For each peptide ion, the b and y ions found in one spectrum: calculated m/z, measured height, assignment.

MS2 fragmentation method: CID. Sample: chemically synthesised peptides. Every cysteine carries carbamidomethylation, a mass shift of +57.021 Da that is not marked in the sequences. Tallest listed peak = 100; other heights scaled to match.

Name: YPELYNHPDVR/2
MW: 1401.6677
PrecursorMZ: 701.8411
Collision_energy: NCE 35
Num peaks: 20
261.123 3 b2
274.187 85 y2
389.214 2 y3
390.166 7 b3
486.267 24 y4
503.250 5 b4
507.262 7 y8 2+
571.783 11 y9 2+
620.309 23 y10 2+
623.326 15 y5
666.313 8 b5
737.369 17 y6
780.356 6 b6
900.432 30 y7
917.415 29 b7
1013.516 13 y8
1014.468 8 b8
1129.495 100 b9
1142.559 8 y9
1228.563 3 b10

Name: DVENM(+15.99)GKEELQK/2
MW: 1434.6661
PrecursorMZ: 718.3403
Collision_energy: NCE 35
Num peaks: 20
275.171 6 y2
388.255 22 y3
458.188 6 b4
489.750 6 y8 2+
517.298 28 y4
546.771 61 y9 2+
581.258 6 b10 2+
605.224 17 b5
611.293 56 y10 2+
646.341 39 y5
660.827 100 y11 2+
774.436 11 y6
831.457 50 y7
919.383 17 b8
978.492 17 y8
1048.425 22 b9
1092.535 17 y9
1161.509 17 b10
1221.578 6 y10
1289.568 17 b11

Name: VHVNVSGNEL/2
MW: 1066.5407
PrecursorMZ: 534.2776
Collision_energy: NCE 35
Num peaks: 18
237.135 4 b2
261.145 6 y2
318.677 11 b6 2+
336.203 7 b3
375.187 5 y3
404.209 4 b8 2+
432.209 8 y4
450.246 12 b4
468.730 100 b9 2+
484.743 1 y9 2+
519.241 37 y5
549.314 41 b5
618.309 6 y6
636.346 19 b6
693.368 5 b7
732.352 2 y7
807.411 22 b8
936.453 18 b9

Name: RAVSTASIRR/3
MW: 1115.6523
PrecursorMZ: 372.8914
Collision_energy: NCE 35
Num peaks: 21
175.119 65 y1
222.656 6 y3 2+
228.146 9 b2
266.172 15 y4 2+
293.669 12 b6 2+
301.690 15 y5 2+
327.214 15 b3
331.220 21 y2
337.185 3 b7 2+
352.214 21 y6 2+
395.730 21 y7 2+
414.246 15 b4
444.304 32 y3
445.264 38 y8 2+
471.778 76 b9 2+
480.783 100 y9 2+
515.294 38 b5
531.336 12 y4
586.331 24 b6
673.363 12 b7
786.447 6 b8